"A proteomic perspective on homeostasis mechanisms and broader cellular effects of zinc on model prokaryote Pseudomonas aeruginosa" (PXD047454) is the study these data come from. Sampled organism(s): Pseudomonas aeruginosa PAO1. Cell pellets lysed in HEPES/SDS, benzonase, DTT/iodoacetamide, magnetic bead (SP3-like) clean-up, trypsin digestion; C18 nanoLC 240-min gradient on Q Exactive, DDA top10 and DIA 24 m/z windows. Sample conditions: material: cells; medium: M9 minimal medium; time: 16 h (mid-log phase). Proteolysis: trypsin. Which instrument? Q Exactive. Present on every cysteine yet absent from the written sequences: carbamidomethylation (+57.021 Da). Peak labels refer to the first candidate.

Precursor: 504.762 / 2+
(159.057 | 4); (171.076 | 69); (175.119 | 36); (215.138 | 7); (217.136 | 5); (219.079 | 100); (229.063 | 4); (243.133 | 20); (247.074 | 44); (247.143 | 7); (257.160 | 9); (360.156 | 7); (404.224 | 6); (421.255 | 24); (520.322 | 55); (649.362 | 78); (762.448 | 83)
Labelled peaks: y1 = 175.12 | y3 = 421.26 | y4 = 520.32 | y5 = 649.36 | y6 = 762.45 | b2 = 247.07 | b3 = 360.16 | y2-NH3 = 257.16 | y3-NH3 = 404.22 | b2-H2O = 229.06 | a2 = 219.08 | internal LE-CO = 215.14 | internal LE = 243.13 | internal VF = 247.14
Proposed peptide: DMLEVFVR
Probability correct: 0.99
Modified residues: none; Calculated mass: 1007.5110 Da; Matched intensity: 86%; Bond coverage: 5 of 7; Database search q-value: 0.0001